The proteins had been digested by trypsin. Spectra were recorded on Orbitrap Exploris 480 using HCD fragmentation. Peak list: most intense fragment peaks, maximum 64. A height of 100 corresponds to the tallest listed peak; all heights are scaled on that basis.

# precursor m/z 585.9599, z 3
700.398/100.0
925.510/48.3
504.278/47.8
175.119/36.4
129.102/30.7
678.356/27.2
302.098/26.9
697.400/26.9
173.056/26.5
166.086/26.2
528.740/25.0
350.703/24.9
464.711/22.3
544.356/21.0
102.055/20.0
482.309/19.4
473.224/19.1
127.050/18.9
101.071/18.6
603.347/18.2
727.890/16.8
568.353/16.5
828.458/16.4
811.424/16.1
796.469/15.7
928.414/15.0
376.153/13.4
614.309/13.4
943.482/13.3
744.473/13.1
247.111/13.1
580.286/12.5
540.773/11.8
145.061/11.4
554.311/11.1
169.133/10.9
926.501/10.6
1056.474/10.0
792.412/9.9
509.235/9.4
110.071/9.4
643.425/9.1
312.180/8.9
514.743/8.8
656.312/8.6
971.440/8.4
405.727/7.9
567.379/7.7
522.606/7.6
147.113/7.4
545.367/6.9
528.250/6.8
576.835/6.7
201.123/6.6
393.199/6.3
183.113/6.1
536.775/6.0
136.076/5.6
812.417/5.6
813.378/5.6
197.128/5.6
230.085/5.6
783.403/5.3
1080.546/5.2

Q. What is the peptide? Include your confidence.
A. GDEVKFHDQPVSIER
Estimated probability: 0.99

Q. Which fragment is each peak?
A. 101.071 (immonium Q) | 102.055 (immonium E) | 110.071 (immonium H) | 145.061 (a2) | 169.133 (internal-PV-CO) | 173.056 (b2) | 175.119 (y1) | 183.113 (internal-SI-H2O) | 197.128 (internal-PV) | 201.123 (internal-SI) | 302.098 (b3) | 350.703 (y6²⁺) | 405.727 (y7-H2O²⁺) | 464.711 (b8²⁺) | 504.278 (y4) | 528.740 (b9²⁺) | 540.773 (y9²⁺) | 580.286 (parent-NH3³⁺) | 603.347 (y5) | 614.309 (y10²⁺) | 678.356 (y11²⁺) | 700.398 (y6) | 727.890 (y12²⁺) | 783.403 (y13-H2O²⁺) | 792.412 (y13²⁺) | 811.424 (y7-NH3) | 828.458 (y7) | 928.414 (b8) | 943.482 (y8) | 1056.474 (b9) | 1080.546 (y9)
Another precursor seems to contribute: VM[+15.9949]EVSQPPIR/2 at m/z 586.31, with 247.111 (b2) | 376.153 (b3) | 482.309 (y4) | 697.400 (y6) | 796.469 (y7) | 925.510 (y8)